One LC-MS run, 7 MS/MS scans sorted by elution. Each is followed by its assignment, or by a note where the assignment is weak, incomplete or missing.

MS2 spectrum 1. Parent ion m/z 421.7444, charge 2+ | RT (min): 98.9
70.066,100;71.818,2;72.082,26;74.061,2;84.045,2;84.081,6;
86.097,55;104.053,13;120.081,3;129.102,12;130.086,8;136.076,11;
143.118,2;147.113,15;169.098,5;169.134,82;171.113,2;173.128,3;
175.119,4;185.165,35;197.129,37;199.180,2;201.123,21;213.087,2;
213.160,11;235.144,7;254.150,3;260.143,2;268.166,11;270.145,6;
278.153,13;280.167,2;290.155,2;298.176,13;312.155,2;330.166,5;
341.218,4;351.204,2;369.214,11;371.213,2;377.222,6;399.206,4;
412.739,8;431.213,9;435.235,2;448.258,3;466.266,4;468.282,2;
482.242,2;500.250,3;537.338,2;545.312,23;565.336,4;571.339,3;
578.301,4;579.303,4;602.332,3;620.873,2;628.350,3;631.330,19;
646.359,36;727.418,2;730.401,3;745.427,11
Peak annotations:
70.07 → P immonium
72.08 → V immonium
74.06 → T immonium
84.08 → K-NH3 immonium
104.05 → M immonium
129.10 → y1-H2O
130.09 → y1-NH3
143.12 → AV-CO internal
147.11 → y1
169.10 → PA internal
169.13 → a2
171.11 → AV internal
173.13 → VT-CO internal
197.13 → b2
201.12 → VT internal
260.14 → y2-H2O
268.17 → PAV internal
270.15 → TPA internal
278.15 → y2
280.17 → b3-H2O
298.18 → b3
369.21 → VTPA internal
377.22 → y3
399.21 → PAVM internal
412.74 → parent-H2O^2
448.26 → y4
466.27 → b5
537.34 → a6
545.31 → y5
565.34 → b6
628.35 → y6-H2O
646.36 → y6
727.42 → y7-H2O
745.43 → y7
Shortlist:
1. PVTPAVMK, 99%
Mods: none | Elemental formula: C38H67N9O10S | Matched intensity: 71% | Cleavages seen: 7 of 7 | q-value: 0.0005 | Residues the ladder does not order: none

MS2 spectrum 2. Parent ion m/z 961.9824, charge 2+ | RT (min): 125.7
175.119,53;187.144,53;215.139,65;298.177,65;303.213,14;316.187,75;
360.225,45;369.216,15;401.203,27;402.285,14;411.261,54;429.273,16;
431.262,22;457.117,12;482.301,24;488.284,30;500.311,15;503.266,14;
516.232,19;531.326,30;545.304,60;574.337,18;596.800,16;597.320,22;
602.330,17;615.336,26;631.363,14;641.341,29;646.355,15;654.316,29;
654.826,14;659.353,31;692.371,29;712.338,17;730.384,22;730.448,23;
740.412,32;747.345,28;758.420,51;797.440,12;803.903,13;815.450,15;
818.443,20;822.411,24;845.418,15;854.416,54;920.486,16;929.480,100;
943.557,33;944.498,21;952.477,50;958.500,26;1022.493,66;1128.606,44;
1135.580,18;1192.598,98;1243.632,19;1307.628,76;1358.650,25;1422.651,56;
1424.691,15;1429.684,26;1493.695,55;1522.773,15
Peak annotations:
175.12 → y1
187.14 → a2
215.14 → b2
298.18 → b3-H2O
303.21 → y2
316.19 → b3
401.20 → TIAD internal
402.29 → y3
411.26 → b4-H2O
429.27 → b4
482.30 → b5-H2O
500.31 → b5
531.33 → y4
596.80 → y11^2
597.32 → b6-H2O
615.34 → b6
646.36 → y5
654.32 → y12^2
747.35 → y14^2
803.90 → y15^2
818.44 → y7
822.41 → y16-CH4SO^2
845.42 → y16-H2O^2
854.42 → y16^2
929.48 → parent-CH4SO^2
952.48 → parent-H2O^2
958.50 → y9-CH4SO
1022.49 → y9
1128.61 → y11-CH4SO
1135.58 → y10
1192.60 → y11
1243.63 → y12-CH4SO
1307.63 → y12
1358.65 → y13-CH4SO
1422.65 → y13
1493.70 → y14
Shortlist:
1. TLTIADN(deam)GIGM(ox)TADEVKR selected as M+1, 90%
Mods: deamidation on N7 and oxidation on M11 | Elemental formula: C79H136N22O31S | Matched intensity: 68% | Cleavages seen: 14 of 17 | Residues the ladder does not order: T1-L2, G10-M11, T12-A13

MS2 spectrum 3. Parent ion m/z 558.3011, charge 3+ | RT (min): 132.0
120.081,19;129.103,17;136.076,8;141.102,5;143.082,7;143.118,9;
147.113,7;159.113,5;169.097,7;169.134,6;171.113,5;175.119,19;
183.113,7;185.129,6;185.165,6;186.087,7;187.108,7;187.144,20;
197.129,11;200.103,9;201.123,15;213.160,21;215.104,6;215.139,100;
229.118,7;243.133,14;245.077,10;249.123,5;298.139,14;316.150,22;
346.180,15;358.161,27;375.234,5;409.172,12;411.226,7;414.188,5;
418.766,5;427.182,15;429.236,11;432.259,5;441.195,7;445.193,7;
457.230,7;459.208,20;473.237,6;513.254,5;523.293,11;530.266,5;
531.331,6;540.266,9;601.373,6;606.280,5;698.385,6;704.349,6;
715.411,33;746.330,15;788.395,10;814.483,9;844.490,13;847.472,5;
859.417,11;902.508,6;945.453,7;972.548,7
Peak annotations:
175.12 → y1
601.37 → y5
698.39 → y6-NH3
715.41 → y6
746.33 → b6
814.48 → y7
859.42 → b7
Shortlist:
1. TK(cam)DTENLVNAELLR, 15%
2. (cam)-TKDTENLVNAELLR, 15%

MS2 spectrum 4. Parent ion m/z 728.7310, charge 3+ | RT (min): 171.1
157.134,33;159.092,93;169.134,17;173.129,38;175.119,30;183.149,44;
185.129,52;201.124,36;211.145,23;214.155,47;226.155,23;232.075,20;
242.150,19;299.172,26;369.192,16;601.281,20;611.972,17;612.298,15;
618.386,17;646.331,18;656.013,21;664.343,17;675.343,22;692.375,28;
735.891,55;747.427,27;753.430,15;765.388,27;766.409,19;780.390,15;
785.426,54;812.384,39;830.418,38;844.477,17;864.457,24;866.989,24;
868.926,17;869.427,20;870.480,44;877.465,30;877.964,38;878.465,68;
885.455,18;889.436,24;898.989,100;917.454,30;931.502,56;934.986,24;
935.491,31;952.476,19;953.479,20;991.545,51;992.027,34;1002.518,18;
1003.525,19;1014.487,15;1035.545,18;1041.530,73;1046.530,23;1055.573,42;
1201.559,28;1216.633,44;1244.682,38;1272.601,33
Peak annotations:
159.09 → W immonium
173.13 → a2
175.12 → y1
201.12 → b2
369.19 → b3-H2O
646.33 → y5
692.38 → y13^2
735.89 → y14^2
753.43 → y15-CH4SO^2
785.43 → y15^2
830.42 → y7
866.99 → y18-CH4SO^2
870.48 → y17^2
898.99 → y18^2
992.03 → y19^2
1035.55 → y20^2
1055.57 → y9
Shortlist:
1. LSWGGLVSGASLPKPSPVM(ox)QR selected as M+1, 95%
Mods: oxidation on M19 | Elemental formula: C97H159N27O28S | Matched intensity: 34% | Cleavages seen: 11 of 20 | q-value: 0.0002 | Residues the ladder does not order: G5-L6, G9-L12, P13-K14, P15-S16, P17-Q20

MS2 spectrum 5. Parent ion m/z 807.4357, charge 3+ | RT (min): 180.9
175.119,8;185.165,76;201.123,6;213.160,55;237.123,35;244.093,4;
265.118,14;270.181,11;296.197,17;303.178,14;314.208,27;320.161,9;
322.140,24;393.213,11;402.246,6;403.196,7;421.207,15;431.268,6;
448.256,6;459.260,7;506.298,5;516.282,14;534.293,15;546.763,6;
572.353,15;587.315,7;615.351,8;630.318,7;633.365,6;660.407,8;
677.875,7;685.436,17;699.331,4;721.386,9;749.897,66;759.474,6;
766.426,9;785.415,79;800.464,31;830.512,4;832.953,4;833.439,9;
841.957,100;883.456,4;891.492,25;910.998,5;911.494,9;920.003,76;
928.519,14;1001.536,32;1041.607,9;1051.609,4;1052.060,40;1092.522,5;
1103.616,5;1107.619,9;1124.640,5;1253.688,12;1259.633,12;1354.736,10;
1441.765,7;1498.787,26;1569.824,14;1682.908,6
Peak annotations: nothing assigned
Shortlist: not identified

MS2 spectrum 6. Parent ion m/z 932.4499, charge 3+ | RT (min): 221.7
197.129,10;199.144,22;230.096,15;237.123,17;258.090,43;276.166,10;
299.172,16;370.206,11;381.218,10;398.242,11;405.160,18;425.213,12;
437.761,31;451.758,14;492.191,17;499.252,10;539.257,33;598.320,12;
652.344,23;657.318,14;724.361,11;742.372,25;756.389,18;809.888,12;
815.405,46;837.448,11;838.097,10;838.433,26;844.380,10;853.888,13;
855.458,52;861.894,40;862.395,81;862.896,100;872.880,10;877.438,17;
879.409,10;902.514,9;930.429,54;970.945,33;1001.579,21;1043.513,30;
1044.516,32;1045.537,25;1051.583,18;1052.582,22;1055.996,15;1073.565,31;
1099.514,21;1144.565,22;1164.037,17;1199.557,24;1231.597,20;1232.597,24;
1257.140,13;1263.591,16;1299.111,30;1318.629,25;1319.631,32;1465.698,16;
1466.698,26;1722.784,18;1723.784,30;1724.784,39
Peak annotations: nothing assigned
Shortlist: unidentified

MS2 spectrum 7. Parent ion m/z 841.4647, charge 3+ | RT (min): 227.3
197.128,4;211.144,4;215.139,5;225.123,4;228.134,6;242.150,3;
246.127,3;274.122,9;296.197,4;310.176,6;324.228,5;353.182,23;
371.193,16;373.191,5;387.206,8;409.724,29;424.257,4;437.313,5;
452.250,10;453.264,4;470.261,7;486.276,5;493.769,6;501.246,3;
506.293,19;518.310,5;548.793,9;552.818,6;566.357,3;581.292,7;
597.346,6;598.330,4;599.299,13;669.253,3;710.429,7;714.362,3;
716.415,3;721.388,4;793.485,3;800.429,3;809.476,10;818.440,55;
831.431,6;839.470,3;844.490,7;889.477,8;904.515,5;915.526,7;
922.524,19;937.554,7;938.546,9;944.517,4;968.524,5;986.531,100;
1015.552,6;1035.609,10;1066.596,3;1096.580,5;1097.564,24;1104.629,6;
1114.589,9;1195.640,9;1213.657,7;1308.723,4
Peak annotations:
197.13 → PV internal
211.14 → PL internal
215.14 → a2
225.12 → b2-H2O
228.13 → QV internal
242.15 → LQ internal
246.13 → LC(cam)-CO internal
274.12 → LC(cam) internal
310.18 → y2
324.23 → PLI internal
353.18 → b3-H2O
371.19 → b3
373.19 → C(cam)LV internal
387.21 → ILC(cam) internal
409.72 → y8^2
437.31 → PLIL internal
452.25 → b4-H2O
470.26 → b4
486.28 → LC(cam)LV internal
493.77 → y10^2
501.25 → C(cam)LVQ internal
506.29 → y4
548.79 → y11-H2O^2
581.29 → b5-H2O
597.35 → PLILC(cam) internal
598.33 → y12-H2O^2
599.30 → b5
710.43 → PLILC(cam)L internal
721.39 → y7
800.43 → y15^2
818.44 → y8
889.48 → y9
904.52 → b8-H2O
922.52 → b8
968.52 → y10-H2O
986.53 → y10
1035.61 → b9
1096.58 → y11-H2O
1097.56 → y11-NH3
1114.59 → y11
1195.64 → b10
1213.66 → y12
1308.72 → b11
Shortlist:
1. ELQVEPLILC(cam)LVQPAPGGTPVYK selected as M+1, 99%
Mods: carbamidomethylation on C10 | Elemental formula: C116H189N27O33S | Matched intensity: 82% | Cleavages seen: 14 of 22 | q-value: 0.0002 | Residues the ladder does not order: E1-Q3, P6-I8, G17-T19, P20-V21, Y22-K23

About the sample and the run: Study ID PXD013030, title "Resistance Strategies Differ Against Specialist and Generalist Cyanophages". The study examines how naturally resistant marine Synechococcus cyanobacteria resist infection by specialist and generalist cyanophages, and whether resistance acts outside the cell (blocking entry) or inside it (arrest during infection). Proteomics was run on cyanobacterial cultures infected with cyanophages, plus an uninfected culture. Experimental condition: organism: Synechococcus; treatment: cyanophage infection. Protease for the digest: trypsin. Which instrument and fragmentation? Q Exactive and HCD.